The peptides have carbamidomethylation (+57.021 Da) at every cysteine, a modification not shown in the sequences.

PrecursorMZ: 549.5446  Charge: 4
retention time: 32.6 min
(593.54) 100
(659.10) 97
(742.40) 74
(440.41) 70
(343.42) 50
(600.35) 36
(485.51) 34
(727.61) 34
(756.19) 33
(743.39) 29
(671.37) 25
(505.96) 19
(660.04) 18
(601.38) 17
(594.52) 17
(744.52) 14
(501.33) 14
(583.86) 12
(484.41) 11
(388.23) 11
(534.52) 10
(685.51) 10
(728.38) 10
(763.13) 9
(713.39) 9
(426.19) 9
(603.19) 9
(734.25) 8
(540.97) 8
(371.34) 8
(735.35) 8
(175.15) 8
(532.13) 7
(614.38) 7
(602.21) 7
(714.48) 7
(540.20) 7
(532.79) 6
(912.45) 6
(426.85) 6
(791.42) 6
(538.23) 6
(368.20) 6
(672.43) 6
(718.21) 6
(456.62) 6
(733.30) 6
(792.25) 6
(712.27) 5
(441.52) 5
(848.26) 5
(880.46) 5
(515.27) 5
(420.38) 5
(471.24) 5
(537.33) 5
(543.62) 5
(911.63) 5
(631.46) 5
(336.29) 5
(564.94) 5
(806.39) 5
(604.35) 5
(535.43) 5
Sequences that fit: {"RGSGLEAAHMGVTQDALLGRR": 0.99}
Mods: none | Theoretical neutral mass: 2194.1389 Da | Bonds covered: 13 of 20 | Source protein: Protein translocase subunit SecD (secD, U1FFS1) | Protein's organism: Cutibacterium granulosum | Neutral mass: 2194.149 Da | Order not fixed by the main ion series: R1-L5, T13-D15, G19-R20
Peak assignments:
ion	m/z
y1+	175.15
b7++	336.29
y6++	343.42
y3+	388.23
b9++	440.41
b5+	471.24
y4-NH3+	484.41
y13+++	485.51
y4+	501.33
b10++	505.96
y9++	515.27
b11++	534.52
y10++	564.94
b12++	583.86
y11++	593.54
b6+	600.35
b6+ isotope	601.38
y5+	614.38
y12++	659.10
b7+	671.37
b7+ isotope	672.43
y6+	685.51
y13++	727.61
b8+	742.40
b8+ isotope	743.39
b15++	756.19
y14++	763.13
b16++	791.42

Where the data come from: Species of origin: Cutibacterium granulosum DSM 20700. Protease for the digest: trypsin. How were the spectra acquired? On Orbitrap Fusion Lumos, using CID. MS2 resolution: low (0.5 m/z tolerance).